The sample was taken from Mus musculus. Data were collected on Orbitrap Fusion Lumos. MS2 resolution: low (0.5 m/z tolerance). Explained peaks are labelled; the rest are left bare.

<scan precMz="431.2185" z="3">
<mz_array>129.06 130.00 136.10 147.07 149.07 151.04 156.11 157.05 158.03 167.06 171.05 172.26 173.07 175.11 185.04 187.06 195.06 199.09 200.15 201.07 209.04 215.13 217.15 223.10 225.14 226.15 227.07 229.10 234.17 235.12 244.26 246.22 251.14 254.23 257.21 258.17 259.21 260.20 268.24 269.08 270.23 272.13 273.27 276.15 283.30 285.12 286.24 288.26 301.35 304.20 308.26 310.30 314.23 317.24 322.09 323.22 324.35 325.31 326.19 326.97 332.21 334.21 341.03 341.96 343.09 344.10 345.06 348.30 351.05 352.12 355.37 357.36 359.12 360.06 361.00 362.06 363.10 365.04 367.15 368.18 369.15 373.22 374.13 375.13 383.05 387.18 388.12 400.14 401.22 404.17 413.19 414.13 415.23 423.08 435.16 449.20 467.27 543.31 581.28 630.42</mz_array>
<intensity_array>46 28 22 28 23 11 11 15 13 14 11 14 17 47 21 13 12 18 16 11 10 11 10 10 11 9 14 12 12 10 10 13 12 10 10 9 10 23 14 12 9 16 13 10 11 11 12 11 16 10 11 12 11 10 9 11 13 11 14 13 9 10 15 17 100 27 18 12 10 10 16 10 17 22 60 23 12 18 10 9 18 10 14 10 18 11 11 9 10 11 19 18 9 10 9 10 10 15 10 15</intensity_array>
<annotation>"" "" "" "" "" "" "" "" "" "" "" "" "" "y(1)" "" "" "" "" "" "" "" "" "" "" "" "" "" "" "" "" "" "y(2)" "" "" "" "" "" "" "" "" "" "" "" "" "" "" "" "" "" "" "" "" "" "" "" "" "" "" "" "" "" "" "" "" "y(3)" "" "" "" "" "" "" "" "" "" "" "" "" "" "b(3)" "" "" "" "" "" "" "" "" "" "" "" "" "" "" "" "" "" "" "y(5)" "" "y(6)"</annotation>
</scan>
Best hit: AKS(ph)PTPSLSPAR
Reliability: 0.65
Lower-ranked matches: AKSPT(ph)PSLSPAR (0.30)
Taxon: Mus musculus
Measured neutral mass: 1290.634 Da